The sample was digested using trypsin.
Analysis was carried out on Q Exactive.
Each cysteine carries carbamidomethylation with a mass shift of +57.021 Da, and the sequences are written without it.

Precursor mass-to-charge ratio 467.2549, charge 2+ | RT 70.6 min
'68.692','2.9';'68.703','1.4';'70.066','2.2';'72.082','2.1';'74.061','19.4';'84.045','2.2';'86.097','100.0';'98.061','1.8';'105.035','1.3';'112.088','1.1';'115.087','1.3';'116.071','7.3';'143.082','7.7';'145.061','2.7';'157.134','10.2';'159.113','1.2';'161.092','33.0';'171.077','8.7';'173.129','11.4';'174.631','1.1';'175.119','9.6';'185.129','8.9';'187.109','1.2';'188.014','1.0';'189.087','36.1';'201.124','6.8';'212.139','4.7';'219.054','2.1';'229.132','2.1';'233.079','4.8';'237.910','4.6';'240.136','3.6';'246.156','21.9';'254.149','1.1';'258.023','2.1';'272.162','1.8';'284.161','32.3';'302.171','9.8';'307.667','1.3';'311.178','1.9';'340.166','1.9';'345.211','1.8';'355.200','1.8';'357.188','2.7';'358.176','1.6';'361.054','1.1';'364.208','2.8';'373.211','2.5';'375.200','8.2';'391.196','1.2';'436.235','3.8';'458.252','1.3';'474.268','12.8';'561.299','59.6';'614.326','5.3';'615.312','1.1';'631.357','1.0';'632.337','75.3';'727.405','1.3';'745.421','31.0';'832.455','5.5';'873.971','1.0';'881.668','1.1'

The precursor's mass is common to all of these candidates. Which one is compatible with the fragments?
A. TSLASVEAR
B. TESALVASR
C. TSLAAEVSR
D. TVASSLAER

The answer is A.

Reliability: confident, 99%
What each peak is:
| m/z | ion |
|---|---|
| 175.119 | y(1) |
| 246.156 | y(2) |
| 375.200 | y(3) |
| 474.268 | y(4) |
| 561.299 | y(5) |
| 632.337 | y(6) |
| 745.421 | y(7) |
| 832.455 | y(8) |
| 189.087 | b(2) |
| 302.171 | b(3) |
| 373.211 | b(4) |
| 229.132 | y(2)-NH3 |
| 357.188 | y(3)-H2O |
| 358.176 | y(3)-NH3 |
| 614.326 | y(6)-H2O |
| 615.312 | y(6)-NH3 |
| 307.667 | y(6)-H2O(2+) |
| 727.405 | y(7)-H2O |
| 364.208 | y(7)-H2O(2+) |
| 171.077 | b(2)-H2O |
| 284.161 | b(3)-H2O |
| 355.200 | b(4)-H2O |
| 74.061 | a(1) |
| 161.092 | a(2) |
| 345.211 | a(4) |
| 458.252 | precursor-H2O(2+) |
| 157.134 | internal LA-CO |
| 159.113 | internal SV-CO |
| 173.129 | internal SL-CO |
| 185.129 | internal LA |
| 187.109 | internal SV |
| 201.124 | internal SL |
| 254.149 | internal SLA-H2O |
| 272.162 | internal SLA |
| 72.082 | imm(V) |
| 84.045 | imm(E-H2O) |
| 86.097 | imm(L/I) |
| 112.088 | imm(R-NH3) |